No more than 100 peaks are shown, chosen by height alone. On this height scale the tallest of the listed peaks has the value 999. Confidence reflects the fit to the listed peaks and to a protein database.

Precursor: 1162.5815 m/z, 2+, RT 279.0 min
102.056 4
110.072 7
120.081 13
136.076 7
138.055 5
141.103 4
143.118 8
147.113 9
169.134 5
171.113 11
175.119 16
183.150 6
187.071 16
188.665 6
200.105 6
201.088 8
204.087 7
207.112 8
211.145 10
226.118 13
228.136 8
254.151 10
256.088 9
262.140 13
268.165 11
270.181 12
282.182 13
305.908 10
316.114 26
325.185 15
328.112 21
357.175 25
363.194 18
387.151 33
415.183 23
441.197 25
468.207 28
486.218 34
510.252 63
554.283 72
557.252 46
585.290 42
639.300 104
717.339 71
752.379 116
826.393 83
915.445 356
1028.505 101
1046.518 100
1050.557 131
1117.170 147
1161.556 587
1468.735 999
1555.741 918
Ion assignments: y1 +K (147.113), y2 +D (262.140), y3 +T (363.194), y4 +F (510.252), y5 +E (639.300), y6 +L (752.379), y7 +Y (915.445), y12 (1468.735), y13 +S (1555.741), b2 +AV (171.113), b3 +V (270.181), b6 +GEE (585.290), y14-NH3²⁺ (826.393), a2 (143.118), int GE (187.071), int EA (201.088), int GEE (316.114), int PDD (328.112), int GEEA (387.151), int VGEE (415.183), int PDDL (441.197), int PDDLL (554.283), imm(E) (102.056), imm(F) (120.081), imm(Y) (136.076)
First choice: AVVGEEALSPDDLLYLEFTDK
Match probability: 0.99
Modifications: none
Precursor mass error: +0.6 ppm
Intensity explained: 68%
Bonds covered: 12 of 20
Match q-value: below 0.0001
Protein match: Vacuolar proton pump subunit B (BN1205_070070, B9PQR4)
Protein positions: 419-439
Organism: Toxoplasma gondii
Precursor neutral mass: 2323.148 Da

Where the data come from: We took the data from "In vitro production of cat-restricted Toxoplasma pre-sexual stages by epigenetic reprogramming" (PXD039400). Organisms in this study: Homo sapiens and Toxoplasma gondii RH. Experimental condition: strain: RH AP2XII-1 mAID / AP2XI-2 mAID; material: infected human foreskin fibroblast cells; genotype: AP2XII-1 and AP2XI-2 conditional double knockdown (auxin-inducible degron); treatment: indole-3-acetic acid (AP2 depletion); time: 48 h; medium: DMEM with 10% fetal bovine serum. The protein sample was treated with trypsin for digestion. The instrument in this experiment was Q Exactive HF.